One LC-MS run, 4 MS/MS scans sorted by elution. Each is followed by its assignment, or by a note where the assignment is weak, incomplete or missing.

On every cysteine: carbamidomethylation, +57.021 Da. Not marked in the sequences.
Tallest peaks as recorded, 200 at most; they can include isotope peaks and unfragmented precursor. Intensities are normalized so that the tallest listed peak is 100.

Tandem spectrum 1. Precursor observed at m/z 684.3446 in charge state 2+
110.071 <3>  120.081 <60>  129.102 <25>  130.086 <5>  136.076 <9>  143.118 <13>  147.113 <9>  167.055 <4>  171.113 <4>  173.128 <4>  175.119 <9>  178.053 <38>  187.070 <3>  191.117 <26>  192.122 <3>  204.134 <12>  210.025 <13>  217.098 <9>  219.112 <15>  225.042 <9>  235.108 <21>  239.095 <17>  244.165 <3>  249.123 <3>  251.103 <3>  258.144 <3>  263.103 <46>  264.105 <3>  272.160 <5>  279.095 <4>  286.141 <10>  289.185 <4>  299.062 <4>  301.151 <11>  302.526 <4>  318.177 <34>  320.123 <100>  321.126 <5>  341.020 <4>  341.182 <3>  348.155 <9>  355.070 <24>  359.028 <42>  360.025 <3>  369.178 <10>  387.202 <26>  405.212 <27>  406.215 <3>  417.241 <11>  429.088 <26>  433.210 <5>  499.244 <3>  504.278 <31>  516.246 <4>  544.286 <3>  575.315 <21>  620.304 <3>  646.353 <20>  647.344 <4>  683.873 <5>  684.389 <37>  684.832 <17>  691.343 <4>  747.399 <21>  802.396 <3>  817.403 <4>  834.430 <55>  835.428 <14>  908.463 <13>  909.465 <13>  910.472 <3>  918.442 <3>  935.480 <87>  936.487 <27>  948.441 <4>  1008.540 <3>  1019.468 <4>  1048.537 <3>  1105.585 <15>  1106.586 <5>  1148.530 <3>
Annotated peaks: none made
Sequence: unknown

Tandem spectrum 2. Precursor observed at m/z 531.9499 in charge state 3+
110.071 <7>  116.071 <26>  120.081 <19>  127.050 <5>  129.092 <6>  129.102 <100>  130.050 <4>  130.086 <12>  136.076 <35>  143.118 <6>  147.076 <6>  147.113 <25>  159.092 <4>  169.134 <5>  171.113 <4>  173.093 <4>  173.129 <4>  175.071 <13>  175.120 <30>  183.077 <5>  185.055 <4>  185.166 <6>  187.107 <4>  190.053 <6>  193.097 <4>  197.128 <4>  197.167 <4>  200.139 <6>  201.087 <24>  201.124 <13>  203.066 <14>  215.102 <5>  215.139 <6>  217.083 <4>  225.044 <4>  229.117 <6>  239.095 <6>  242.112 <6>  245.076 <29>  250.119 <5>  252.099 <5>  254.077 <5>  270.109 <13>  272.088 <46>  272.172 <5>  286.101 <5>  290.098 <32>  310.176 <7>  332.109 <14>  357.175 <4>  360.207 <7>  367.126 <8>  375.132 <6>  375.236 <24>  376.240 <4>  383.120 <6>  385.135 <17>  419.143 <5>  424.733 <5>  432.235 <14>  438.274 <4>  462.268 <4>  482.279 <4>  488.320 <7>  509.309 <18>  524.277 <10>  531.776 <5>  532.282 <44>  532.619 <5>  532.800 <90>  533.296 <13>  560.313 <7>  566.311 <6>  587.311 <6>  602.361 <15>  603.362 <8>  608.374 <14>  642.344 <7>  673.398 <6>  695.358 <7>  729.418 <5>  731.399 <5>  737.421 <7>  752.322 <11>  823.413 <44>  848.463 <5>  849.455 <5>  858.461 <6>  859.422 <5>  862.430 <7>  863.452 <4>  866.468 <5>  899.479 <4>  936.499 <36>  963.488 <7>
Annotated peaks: none made
Sequence: unknown

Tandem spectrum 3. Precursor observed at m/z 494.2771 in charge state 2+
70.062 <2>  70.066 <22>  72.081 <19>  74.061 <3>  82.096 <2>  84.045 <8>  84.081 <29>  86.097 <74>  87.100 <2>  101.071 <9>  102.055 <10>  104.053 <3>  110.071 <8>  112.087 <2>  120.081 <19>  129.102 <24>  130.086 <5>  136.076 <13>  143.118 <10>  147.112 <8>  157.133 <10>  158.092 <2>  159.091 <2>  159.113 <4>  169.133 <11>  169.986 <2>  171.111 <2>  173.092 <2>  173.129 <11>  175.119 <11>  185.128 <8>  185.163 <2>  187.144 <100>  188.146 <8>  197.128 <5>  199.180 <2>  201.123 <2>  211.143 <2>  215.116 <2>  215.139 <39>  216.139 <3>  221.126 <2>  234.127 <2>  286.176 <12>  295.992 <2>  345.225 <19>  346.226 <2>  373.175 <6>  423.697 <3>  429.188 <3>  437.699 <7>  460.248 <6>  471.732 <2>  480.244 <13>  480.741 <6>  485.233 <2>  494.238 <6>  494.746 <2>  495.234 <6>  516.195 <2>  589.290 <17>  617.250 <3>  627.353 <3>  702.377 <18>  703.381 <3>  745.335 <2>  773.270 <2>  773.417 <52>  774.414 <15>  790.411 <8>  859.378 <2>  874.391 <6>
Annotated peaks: none made
Sequence: no reliable match

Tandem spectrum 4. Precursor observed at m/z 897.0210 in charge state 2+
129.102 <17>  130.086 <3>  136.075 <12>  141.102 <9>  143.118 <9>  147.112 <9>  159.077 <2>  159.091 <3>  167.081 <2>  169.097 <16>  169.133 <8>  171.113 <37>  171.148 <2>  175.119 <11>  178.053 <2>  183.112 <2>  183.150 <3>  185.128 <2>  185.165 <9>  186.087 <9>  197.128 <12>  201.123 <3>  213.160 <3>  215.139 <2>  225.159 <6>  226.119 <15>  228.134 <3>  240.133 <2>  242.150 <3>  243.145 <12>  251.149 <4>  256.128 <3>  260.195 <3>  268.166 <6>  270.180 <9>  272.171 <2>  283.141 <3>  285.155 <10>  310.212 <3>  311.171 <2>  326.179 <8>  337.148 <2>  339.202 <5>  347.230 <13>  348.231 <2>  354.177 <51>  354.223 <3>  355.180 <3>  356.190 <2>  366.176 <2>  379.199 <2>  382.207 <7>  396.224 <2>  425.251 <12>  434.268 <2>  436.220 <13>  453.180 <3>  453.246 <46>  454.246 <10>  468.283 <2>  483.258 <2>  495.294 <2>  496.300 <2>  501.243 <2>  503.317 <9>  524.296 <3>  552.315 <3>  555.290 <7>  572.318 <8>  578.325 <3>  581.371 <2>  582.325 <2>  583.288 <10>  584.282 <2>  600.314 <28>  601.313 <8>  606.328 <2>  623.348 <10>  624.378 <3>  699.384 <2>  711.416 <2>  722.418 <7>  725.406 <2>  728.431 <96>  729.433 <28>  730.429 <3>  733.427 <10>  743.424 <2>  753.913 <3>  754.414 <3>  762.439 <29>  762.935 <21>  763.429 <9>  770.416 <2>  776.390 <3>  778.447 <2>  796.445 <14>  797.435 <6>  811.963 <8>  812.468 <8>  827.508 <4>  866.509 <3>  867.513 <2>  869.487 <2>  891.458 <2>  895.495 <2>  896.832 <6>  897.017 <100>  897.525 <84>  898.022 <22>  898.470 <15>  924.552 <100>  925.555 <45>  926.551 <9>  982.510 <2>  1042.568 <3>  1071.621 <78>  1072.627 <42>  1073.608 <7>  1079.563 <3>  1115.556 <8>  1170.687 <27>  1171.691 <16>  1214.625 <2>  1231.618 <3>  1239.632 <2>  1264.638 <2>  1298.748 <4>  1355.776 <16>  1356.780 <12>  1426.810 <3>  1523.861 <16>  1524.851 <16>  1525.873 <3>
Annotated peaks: none made
Sequence: no reliable match

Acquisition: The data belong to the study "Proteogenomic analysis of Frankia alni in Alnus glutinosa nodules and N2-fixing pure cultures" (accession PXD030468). The sample was prepared from Frankia alni. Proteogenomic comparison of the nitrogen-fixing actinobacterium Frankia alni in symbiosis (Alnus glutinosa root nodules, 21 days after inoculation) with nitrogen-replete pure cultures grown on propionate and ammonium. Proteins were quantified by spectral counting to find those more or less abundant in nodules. Conditions of this sample: strain: ACN14a. Digestion: trypsin. Spectra were acquired on Q Exactive HF.